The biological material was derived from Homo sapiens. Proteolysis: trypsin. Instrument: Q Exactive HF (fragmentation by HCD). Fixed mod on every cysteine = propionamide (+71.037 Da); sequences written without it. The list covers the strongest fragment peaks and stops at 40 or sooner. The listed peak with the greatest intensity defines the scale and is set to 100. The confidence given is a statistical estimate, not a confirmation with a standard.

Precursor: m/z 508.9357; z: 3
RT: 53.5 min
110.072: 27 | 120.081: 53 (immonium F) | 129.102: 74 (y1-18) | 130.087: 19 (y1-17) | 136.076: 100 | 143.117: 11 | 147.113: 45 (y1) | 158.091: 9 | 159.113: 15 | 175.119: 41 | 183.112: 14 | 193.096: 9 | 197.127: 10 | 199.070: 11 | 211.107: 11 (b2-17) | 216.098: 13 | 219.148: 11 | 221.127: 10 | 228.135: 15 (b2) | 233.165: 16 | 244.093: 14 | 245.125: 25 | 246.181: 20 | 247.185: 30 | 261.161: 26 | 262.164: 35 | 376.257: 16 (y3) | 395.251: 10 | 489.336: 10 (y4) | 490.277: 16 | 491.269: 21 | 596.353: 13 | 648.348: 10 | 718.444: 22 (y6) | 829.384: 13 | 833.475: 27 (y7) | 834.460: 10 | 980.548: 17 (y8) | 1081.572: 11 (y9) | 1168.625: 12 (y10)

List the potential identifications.
LNESTFDTQITKK - confident

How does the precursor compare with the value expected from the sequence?
The theoretical value, m/z 508.9350, yields a relative error of +1.4 ppm.